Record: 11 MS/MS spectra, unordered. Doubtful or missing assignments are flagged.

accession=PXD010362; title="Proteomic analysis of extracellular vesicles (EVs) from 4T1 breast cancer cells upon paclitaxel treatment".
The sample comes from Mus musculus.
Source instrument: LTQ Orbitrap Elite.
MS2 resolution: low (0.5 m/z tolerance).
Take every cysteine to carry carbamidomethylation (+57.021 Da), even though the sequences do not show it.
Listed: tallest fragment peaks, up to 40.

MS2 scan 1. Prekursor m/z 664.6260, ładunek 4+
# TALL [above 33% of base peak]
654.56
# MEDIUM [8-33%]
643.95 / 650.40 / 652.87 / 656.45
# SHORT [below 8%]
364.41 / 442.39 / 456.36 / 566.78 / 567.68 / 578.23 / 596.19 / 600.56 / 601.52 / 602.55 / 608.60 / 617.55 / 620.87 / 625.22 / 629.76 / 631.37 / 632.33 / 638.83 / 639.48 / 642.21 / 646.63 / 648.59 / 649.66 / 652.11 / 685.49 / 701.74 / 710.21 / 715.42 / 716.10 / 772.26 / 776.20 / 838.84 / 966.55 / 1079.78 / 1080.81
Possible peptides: no confident match
Precursor neutral mass: 2654.475 Da

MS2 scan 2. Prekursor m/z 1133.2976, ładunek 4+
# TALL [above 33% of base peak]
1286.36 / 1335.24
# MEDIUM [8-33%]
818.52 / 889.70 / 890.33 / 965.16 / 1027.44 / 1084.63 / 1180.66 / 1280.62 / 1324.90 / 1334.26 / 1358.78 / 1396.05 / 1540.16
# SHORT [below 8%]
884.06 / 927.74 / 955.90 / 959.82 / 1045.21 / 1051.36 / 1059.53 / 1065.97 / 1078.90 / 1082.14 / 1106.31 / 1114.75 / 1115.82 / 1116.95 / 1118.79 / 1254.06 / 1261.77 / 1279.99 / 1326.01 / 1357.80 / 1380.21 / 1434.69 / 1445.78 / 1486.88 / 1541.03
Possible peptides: no confident match
Precursor neutral mass: 4529.161 Da

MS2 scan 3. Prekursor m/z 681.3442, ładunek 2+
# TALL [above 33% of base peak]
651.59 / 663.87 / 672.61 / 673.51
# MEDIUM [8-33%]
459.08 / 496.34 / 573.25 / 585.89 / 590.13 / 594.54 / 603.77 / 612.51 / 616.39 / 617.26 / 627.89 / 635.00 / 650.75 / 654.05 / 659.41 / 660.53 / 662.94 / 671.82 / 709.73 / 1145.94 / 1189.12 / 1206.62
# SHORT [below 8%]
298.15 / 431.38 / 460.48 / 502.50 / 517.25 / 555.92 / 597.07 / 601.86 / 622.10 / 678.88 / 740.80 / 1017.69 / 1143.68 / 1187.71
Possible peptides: no confident match
Precursor neutral mass: 1360.674 Da

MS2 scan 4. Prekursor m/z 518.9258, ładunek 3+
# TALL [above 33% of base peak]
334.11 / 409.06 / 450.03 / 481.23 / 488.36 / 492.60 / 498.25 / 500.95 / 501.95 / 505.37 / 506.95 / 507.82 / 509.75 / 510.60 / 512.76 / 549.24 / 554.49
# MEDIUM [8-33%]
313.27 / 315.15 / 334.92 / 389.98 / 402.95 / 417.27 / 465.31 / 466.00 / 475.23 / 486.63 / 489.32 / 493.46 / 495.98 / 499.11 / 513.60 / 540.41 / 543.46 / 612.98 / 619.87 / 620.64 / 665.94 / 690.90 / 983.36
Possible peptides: no confident match
Precursor neutral mass: 1553.756 Da

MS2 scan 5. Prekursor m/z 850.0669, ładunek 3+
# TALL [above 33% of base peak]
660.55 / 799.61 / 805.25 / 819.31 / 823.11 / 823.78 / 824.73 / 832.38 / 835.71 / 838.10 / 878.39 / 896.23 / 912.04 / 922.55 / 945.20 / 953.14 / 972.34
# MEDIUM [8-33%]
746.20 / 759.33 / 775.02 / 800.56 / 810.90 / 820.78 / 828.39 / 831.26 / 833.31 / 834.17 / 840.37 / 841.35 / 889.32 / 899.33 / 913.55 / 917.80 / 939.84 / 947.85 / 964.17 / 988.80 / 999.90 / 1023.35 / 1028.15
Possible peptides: no confident match
Precursor neutral mass: 2547.179 Da

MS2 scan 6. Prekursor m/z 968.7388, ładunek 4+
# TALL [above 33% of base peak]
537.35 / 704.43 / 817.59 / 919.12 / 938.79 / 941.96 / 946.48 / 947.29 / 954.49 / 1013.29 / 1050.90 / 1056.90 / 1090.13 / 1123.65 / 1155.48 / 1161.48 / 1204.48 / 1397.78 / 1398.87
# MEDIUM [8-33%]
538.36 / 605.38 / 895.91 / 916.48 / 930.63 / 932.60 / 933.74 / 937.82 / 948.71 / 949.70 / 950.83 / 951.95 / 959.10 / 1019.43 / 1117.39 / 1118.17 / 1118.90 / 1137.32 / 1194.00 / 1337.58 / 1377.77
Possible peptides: unknown
Precursor neutral mass: 3870.926 Da

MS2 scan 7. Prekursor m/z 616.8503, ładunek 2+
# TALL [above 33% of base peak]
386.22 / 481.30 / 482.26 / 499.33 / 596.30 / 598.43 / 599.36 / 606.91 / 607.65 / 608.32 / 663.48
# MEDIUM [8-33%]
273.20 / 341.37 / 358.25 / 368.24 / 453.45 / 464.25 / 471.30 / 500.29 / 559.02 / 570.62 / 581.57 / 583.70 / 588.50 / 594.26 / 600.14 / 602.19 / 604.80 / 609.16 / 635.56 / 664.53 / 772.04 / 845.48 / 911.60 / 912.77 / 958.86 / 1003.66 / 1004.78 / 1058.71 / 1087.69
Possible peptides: no reliable match
Precursor neutral mass: 1231.686 Da

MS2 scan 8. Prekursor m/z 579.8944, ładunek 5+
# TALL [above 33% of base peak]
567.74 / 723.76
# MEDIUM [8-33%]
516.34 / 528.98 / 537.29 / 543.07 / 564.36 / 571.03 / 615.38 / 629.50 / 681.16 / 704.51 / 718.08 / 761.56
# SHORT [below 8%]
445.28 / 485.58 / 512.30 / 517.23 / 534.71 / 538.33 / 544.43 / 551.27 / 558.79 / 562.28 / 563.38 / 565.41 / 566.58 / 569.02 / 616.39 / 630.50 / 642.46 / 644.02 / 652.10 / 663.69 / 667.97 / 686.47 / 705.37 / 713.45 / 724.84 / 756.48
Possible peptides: no reliable match
Precursor neutral mass: 2894.436 Da

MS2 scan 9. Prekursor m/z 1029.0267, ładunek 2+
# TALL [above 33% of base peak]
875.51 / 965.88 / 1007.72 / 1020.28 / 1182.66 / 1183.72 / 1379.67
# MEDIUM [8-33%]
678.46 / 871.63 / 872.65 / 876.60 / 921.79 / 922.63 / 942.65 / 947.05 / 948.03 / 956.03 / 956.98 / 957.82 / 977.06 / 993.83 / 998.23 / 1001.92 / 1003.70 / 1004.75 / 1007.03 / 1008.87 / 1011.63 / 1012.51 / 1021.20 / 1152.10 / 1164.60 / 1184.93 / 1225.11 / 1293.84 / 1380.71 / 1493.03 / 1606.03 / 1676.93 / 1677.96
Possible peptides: unknown
Precursor neutral mass: 2056.039 Da

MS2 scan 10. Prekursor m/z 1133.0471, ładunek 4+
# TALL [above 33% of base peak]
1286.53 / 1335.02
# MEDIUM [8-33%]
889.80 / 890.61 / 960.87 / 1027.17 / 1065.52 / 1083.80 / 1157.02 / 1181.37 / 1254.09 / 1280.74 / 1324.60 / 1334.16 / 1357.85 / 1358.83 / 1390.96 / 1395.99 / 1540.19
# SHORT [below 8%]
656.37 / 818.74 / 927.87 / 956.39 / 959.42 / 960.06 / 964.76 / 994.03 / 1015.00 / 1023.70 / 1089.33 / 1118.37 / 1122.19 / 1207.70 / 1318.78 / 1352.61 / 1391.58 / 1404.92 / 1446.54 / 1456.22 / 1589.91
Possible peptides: unidentified
Precursor neutral mass: 4528.159 Da

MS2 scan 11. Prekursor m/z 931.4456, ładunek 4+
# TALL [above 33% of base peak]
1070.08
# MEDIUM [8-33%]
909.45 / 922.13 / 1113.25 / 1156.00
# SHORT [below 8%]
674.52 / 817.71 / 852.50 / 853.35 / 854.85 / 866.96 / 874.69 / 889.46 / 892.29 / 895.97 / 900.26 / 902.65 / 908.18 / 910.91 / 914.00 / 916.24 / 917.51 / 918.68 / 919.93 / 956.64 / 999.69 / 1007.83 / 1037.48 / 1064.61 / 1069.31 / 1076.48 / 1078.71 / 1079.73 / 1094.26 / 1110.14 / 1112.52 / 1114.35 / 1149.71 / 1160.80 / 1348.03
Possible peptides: unidentified
Precursor neutral mass: 3721.753 Da